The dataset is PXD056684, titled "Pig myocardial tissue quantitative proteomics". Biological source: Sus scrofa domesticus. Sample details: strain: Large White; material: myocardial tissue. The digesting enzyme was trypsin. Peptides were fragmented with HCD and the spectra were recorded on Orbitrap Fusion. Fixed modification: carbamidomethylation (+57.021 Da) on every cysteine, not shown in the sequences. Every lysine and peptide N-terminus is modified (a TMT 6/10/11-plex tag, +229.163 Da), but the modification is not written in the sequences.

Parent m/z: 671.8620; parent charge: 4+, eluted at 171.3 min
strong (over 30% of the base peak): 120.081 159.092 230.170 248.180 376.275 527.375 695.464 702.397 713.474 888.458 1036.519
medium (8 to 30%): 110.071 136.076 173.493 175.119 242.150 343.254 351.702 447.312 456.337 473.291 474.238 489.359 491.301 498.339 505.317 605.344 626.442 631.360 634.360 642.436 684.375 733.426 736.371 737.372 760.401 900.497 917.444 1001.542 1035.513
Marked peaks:
mz,ion
376.275,y_1
491.301,y_2
605.344,y_3
702.397,y_4
351.702,y_4^2
900.497,y_6
473.291,b_3
631.360,b_5
760.401,b_6
888.458,b_7
1001.542,b_8
159.092,imm. W
230.170,whole tag
ID: SGVTGEQIWLQINEPTPNDK
Certainty: 99%
Elemental formula: C113[13C]8H192N28[15N]2O38
Precursor error: -1.3 ppm
Matched intensity: 42%
Bond coverage: 10 of 19
Further peaks fit a co-eluting peptide: FTEELADLQVEEK/3 at m/z 670.37, with y_2 505.317, y_3 634.360, y_4 733.426, b_4 736.371, b_7 1035.513